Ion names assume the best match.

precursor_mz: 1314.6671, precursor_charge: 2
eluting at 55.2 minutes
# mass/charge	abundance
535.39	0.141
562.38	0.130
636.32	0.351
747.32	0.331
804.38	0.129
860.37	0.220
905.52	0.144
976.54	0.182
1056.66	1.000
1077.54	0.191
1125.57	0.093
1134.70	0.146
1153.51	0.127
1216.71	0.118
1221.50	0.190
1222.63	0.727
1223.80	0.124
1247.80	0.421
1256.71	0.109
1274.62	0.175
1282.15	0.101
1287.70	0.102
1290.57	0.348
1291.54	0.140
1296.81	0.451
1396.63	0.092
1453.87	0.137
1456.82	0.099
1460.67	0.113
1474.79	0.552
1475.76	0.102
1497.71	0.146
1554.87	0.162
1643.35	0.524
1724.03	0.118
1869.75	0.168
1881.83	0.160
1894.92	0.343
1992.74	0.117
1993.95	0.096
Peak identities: y3 +GEK(tmt) at 562.38 | y5 +GQ at 747.32 | y6 +L at 860.37 | y8 +PV at 1056.66 | y15 at 1724.03 | y18 +PAT at 1992.74 | b3 +(tmt)-SAF at 535.39 | b4 +T at 636.32 | b6 +PA at 804.38 | b7 +T at 905.52 | b8 +A at 976.54 | b9 +T at 1077.54 | b10 +G at 1134.70 | b11 +S at 1221.50 | b17 at 1881.83 | y9-H3PO4 at 1125.57 | y10-H3PO4 at 1222.63 | y12-H3PO4 at 1396.63 | y13-H3PO4 at 1453.87 | y14-H3PO4 at 1554.87 | y18-H3PO4 at 1894.92 | b12-H2O at 1290.57 | b14-H3PO4 at 1474.79 | b12-H2O iso1 at 1291.54 | b14-H3PO4 iso1 at 1475.76
Assignment: (tmt)-SAFTPATATGSSPS(ph)PVLGQGEK(tmt)
Reliability: 0.90
Close rivals: (tmt)-SAFTPATATGSS(ph)PSPVLGQGEK(tmt) 0.05
Calculated monoisotopic mass: 2627.3250 Da
Mass error: -2.0 ppm
Intensity explained: 68%
From protein: Intersectin-1 (ITSN1, Q15811)
Residues: 891-912
Measured neutral mass: 2627.320 Da
Order taken from the database: S1-F3, P5-A6, S12-S14, P15-V16, G18-Q19, G20-K22

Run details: Source organism: Homo sapiens. The sample: strain: HEK293T; material: cells; extract: phosphopeptide enrichment (Fe-NTA); fraction: 6. The protease here was trypsin. Setup: Orbitrap Fusion Lumos, CID. Fragment masses are of low resolution, good to about 0.5 m/z.